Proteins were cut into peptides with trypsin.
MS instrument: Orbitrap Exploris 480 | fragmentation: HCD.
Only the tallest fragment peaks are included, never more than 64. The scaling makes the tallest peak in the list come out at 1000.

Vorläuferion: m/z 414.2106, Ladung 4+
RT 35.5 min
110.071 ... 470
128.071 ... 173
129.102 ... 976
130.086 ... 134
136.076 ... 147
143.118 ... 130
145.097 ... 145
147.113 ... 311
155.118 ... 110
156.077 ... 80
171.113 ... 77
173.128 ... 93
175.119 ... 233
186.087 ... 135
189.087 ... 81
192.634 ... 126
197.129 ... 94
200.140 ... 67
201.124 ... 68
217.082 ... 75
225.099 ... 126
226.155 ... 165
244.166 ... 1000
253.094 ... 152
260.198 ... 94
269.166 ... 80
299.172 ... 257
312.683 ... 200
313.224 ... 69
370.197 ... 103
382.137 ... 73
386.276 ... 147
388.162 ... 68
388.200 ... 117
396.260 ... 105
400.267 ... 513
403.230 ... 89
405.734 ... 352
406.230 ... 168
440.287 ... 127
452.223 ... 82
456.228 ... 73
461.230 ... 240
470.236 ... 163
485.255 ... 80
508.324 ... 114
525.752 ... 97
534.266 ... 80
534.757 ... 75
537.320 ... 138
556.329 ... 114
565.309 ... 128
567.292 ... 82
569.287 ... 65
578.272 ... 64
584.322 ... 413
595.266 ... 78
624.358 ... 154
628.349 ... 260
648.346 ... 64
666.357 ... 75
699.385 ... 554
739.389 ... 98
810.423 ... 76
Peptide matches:
1. LGQISSEEADSHPKR (confidence 99%)
Molecular formula: C68H112N22O26
Calculated mass: 1652.8118 Da
Mass error: +0.9 ppm
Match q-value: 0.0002
Precursor neutral mass: 1652.813 Da
Order taken from the database: L1-G2, I4-S5, P13-K14
Assigned peaks:
* 175.119 = y1
* 400.267 = y3
* 269.166 = y4^2
* 624.358 = y5
* 312.683 = y5^2
* 739.389 = y6
* 370.197 = y6^2
* 810.423 = y7
* 470.236 = y8^2
* 534.757 = y9^2
* 578.272 = y10^2
* 171.113 = b2
* 299.172 = b3
* 461.230 = y8-H2O^2
* 525.752 = y9-H2O^2
* 569.287 = b6-NH3
* 143.118 = a2
* 110.071 = imm H